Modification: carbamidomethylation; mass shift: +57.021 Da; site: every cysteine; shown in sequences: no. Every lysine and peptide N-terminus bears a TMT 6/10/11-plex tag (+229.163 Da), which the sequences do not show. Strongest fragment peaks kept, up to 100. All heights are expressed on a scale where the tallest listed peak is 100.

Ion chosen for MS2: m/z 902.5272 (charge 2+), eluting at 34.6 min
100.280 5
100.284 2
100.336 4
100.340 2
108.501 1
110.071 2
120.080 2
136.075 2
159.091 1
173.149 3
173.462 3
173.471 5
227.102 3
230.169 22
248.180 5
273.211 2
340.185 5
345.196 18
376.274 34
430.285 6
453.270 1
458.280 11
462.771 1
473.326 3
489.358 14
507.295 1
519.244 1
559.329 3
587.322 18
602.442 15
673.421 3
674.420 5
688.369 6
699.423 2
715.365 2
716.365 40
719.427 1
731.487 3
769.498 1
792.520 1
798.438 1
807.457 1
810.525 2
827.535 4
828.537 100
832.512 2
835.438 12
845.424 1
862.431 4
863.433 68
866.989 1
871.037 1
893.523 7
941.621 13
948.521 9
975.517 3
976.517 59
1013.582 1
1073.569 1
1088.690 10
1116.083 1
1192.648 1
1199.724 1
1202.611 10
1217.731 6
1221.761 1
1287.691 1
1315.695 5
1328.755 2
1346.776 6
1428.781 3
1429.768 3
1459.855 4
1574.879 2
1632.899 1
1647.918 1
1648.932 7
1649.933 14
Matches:
- DIEEFIPELIK (confidence 99%)
Modifications: only the fixed ones; Molecular formula: C79[13C]8H140N14[15N]2O24; Calculated mass: 1803.0435 Da; Precursor error: -2.1 ppm; Bonds covered: 10 of 10; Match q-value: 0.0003; From protein: Elongation factor 3 (CTHT_0030910, G0S468); Protein positions: 218-228; Organism: Chaetomium thermophilum; Measured neutral mass: 1803.040 Da
Ions assigned:
y1	376.274
y2	489.358
y3	602.442
y4	731.487
y5	828.537
y6	941.621
y7	1088.690
y8	1217.731
y9	1346.776
y10	1459.855
b1	345.196
b2	458.280
b3	587.322
b4	716.365
b5	863.433
b6	976.517
b7	1073.569
b8	1202.611
b9	1315.695
b10	1428.781
y5-H2O	810.525
y8-H2O	1199.724
y9-H2O	1328.755
b5-H2O	845.424
a2	430.285
a3	559.329
a4	688.369
a5	835.438
a6	948.521
p-H2O++	893.523
int(PE)	227.102
int(IPE)	340.185
int(IPEL)	453.270
int(IEEF)	519.244
imm. F	120.080
intact tag	230.169

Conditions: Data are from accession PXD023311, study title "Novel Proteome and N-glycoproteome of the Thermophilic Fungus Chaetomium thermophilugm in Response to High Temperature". Origin (species): Thermochaetoides thermophila. Enzymatic digestion was performed using trypsin. Spectra were recorded on Q Exactive Plus using HCD fragmentation.